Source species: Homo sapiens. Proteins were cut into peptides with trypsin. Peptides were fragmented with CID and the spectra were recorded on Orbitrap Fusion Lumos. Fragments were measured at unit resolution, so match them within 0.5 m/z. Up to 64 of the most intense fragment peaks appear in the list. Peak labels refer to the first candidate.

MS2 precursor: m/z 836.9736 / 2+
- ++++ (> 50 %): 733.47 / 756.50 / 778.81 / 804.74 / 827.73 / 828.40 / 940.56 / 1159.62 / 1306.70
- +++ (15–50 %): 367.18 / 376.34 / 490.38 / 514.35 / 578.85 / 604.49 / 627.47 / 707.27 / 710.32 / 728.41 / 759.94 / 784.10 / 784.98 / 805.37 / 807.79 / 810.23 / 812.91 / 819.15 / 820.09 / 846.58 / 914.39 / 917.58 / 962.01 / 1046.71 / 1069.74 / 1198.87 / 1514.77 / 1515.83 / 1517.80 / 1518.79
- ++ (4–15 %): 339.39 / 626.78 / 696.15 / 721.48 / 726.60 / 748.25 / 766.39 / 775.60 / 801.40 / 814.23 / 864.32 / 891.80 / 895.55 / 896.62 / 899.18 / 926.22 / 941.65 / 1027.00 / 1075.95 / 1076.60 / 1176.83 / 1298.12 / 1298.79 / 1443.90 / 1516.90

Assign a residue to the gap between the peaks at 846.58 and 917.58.
The two peaks differ by 71.00; this matches alanine (A), residue mass 71.04.

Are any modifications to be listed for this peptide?
Yes, the peptide is modified: a TMT 6/10/11-plex tag on the N-terminus and a TMT 6/10/11-plex tag on K10.

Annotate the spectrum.
376.34  y1+
490.38  y2+
604.49  y3+
733.47  y4+
846.58  y5+
917.58  y6+
1046.71  y7+
1159.62  y8+
1306.70  y9+
367.18  b1+
514.35  b2+
627.47  b3+
756.50  b4+
940.56  b6+
1069.74  b7+
339.39  a1+
728.41  a4+
828.40  parent-H2O++
941.65  b6+ iso1

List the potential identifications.
  [+229.1629]-HFLEAIENNK[+229.1629]: 99%

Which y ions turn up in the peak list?
y1, y2, y3, y4, y5, y6, y7, y8 and y9.

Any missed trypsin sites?
None present.